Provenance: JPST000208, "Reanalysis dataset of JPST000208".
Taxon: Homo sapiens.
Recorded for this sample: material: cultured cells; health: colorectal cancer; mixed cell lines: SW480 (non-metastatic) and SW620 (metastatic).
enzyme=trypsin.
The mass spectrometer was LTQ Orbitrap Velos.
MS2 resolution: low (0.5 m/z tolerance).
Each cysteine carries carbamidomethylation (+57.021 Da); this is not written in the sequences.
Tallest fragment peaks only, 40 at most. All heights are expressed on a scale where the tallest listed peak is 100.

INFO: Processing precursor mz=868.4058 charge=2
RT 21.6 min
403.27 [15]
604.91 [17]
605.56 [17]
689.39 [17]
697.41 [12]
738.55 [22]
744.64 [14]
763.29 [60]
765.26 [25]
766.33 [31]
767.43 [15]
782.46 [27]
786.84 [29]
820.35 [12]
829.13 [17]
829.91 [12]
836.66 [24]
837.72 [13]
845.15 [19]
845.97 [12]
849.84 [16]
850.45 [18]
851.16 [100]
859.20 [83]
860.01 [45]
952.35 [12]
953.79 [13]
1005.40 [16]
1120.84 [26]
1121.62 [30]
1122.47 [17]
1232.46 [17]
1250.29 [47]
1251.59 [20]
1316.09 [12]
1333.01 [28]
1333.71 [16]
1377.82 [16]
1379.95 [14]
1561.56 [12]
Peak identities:
m/z 403.27: y3
m/z 605.56: y5
m/z 765.26: y6
m/z 1121.62: y9
m/z 1250.29: y10
m/z 782.46: y13++
m/z 1333.71: b12
m/z 1561.56: b14
m/z 1232.46: y10-H2O
m/z 859.20: precursor-H2O++
m/z 1122.47: y9 M+1
Match: ATANKENELCSDVER (confident, 99%)
Mods: only the fixed ones; Elemental formula: C68H114N22O29S; Theoretical neutral mass: 1734.7843 Da; Mass error: +7.4 ppm; Matched intensity: 32%; Bond coverage: 7 of 14; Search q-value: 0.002; Protein: Protein NPAT (NPAT, Q14207); Residues: 1163-1177; Observed mass: 1734.797 Da